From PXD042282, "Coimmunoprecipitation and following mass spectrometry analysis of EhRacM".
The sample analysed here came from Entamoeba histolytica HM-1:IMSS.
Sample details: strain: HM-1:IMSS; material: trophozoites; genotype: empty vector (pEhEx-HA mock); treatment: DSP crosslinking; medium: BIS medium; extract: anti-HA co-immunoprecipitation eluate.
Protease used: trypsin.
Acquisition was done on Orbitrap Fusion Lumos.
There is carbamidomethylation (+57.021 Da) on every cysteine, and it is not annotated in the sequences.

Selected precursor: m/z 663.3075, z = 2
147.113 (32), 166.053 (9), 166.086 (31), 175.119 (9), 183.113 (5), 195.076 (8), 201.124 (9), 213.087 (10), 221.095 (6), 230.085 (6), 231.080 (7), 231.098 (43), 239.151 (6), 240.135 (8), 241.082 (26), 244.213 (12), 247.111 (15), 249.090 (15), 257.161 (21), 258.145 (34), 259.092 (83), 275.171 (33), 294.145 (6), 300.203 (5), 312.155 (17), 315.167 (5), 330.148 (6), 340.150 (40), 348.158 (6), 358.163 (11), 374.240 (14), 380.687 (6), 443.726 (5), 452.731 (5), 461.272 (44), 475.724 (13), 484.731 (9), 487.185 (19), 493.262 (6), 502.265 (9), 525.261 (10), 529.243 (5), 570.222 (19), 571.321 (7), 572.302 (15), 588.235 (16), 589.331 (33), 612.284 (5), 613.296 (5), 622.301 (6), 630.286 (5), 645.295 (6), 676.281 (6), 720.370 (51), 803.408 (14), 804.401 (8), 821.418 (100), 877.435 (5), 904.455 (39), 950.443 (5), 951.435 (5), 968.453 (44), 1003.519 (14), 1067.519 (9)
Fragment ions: y1 +K 147.113; y2 +Q 275.171; y3 +V 374.240; y4 +S 461.272; y5 +Q 589.331; y6 +M 720.370; y7 +T 821.418; y8 +M[+15.9949] 968.453; y8++ 484.731; y9 +V 1067.519; b2 +EE 259.092; b3 +V 358.163; y2-H2O 257.161; y2-NH3 258.145; y5-H2O 571.321; y5-NH3 572.302; y7-H2O 803.408; y8-CH4SO 904.455; y8-H2O 950.443; y8-NH3 951.435; y8-CH4SO++ 452.731; y8-H2O++ 475.724; y9-CH4SO 1003.519; y9-H2O++ 525.261; b2-H2O 241.082; b3-H2O 340.150; b4-H2O 487.185; b5-H2O 588.235; a2 231.098; internal M[+15.9949]T-CO 221.095; internal M[+15.9949]T-H2O 231.080; internal VM[+15.9949] 247.111; internal M[+15.9949]T 249.090; internal QSV 315.167; internal VM[+15.9949]T-H2O 330.148; internal VM[+15.9949]T 348.158
Leading candidate: EEVM[+15.9949]TMQSVQK [99%]
Modified residues: oxidation on M4
Theoretical neutral mass: 1324.6003 Da
Matched intensity: 78%
Cleavages seen: 9 of 10
Protein: Small ribosomal subunit protein uS5 (EHI_020280, C4M7U0)
Precursor neutral mass: 1324.600 Da